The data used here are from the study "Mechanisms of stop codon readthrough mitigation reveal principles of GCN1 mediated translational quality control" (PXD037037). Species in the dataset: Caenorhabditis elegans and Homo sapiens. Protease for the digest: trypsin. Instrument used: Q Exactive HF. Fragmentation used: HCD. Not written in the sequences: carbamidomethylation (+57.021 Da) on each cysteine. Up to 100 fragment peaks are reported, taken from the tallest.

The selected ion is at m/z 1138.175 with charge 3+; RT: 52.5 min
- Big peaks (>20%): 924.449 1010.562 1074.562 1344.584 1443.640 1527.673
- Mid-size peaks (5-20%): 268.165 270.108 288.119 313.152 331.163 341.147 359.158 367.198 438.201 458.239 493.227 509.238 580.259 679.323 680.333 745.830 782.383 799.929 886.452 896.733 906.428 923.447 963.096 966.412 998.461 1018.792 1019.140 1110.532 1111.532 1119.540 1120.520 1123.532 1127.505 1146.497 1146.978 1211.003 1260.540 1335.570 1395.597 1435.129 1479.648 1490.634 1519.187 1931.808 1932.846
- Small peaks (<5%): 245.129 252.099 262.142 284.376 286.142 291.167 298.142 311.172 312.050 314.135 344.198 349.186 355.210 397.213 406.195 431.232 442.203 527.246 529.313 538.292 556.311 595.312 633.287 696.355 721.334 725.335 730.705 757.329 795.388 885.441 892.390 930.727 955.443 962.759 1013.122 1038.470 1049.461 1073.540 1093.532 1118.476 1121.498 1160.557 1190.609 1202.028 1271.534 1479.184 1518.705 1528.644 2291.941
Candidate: ETGAPAPTPAVEGSSEPSQEPEHESEPNSEHAK - strong, 90%
Modified residues: none
Monoisotopic mass: 3411.4975 Da
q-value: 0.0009
From protein: Cleft lip and palate transmembrane protein 1 homolog (CELE_R166.2, Q22003)
Species: Caenorhabditis elegans
Residues the ladder does not order: E1-G3, P7-T8, P9-A10, G13-E16, P17-E20, P21-H23, S25-E26, P27-N28, S29-E30, H31-K33
Annotation: {"1344.584": "y25++", "1443.640": "y27++", "1527.673": "y29++", "1490.634": "y13", "1931.808": "y17", "367.198": "int PAPT", "782.383": "y7", "966.412": "y17++", "270.108": "b3-H2O", "288.119": "b3", "1211.003": "y22++", "1146.497": "y21++", "341.147": "b4-H2O", "313.152": "int PSQ", "1260.540": "y23++", "509.238": "b6-H2O", "745.830": "y13++", "331.163": "a4", "1335.570": "y25-H2O++", "1435.129": "y27-NH3++", "438.201": "b5-H2O", "1519.187": "y29-NH3++", "998.461": "y9", "359.158": "b4", "268.165": "int PAV", "1127.505": "y10", "1518.705": "y29-H2O++", "1479.184": "y28++", "595.312": "int PTPAVE", "527.246": "b6", "725.335": "b8", "355.210": "y3", "2291.941": "y21", "1160.557": "b13-H2O", "286.142": "y5++", "314.135": "int SEP"}